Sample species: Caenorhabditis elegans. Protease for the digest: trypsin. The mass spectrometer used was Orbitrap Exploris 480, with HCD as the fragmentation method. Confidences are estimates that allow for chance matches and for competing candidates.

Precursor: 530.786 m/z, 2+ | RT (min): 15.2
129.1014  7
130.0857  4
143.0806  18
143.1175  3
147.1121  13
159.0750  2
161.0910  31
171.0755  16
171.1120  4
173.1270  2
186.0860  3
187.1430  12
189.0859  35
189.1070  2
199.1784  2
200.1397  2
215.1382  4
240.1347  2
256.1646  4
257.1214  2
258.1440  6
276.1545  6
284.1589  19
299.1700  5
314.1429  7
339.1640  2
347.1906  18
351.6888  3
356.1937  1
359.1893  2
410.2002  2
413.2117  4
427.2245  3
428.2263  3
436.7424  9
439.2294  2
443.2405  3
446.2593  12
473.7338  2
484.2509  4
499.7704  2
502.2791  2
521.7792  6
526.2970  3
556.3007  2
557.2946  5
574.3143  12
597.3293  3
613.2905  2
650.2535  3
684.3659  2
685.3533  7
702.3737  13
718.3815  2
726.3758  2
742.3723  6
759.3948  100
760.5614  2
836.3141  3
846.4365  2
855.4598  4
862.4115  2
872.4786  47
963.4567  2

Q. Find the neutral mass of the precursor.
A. First m/z − 1.00728, then × 2: 1059.557 Da.

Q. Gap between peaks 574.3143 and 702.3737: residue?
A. The spacing of 128.0594 matches glutamine (Q), whose residue mass is 128.0586.

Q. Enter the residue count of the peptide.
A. Residue count: 10.

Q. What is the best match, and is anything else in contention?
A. STLGQQVAEK
Conf.: 99%
Other candidates: none found

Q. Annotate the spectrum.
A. y1-H2O = 129.1014 | y1-NH3 = 130.0857 | int. LG-CO = 143.1175 | y1 = 147.1121 | a2 = 161.0910 | b2-H2O = 171.0755 | int. LG = 171.1120 | int. GQ = 186.0860 | int. TL-CO = 187.1430 | b2 = 189.0859 | int. TL = 215.1382 | int. QQ = 257.1214 | y2-H2O = 258.1440 | y2 = 276.1545 | b3-H2O = 284.1589 | int. LGQ = 299.1700 | int. GQQ = 314.1429 | y3 = 347.1906 | y6^2 = 351.6888 | int. QQV = 356.1937 | b4 = 359.1893 | int. GQQV = 413.2117 | int. LGQQ = 427.2245 | y8-NH3^2 = 428.2263 | y8^2 = 436.7424 | y4 = 446.2593 | parent-H2O^2 = 521.7792 | y5-H2O = 556.3007 | y5-NH3 = 557.2946 | y5 = 574.3143 | y6-H2O = 684.3659 | y6-NH3 = 685.3533 | y6 = 702.3737 | y7-NH3 = 742.3723 | y7 = 759.3948 | y8-NH3 = 855.4598 | y8 = 872.4786

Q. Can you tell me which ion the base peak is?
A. mz=759.3948; ion=y7; description=the last 7 residues (GQQVAEK), charge 1+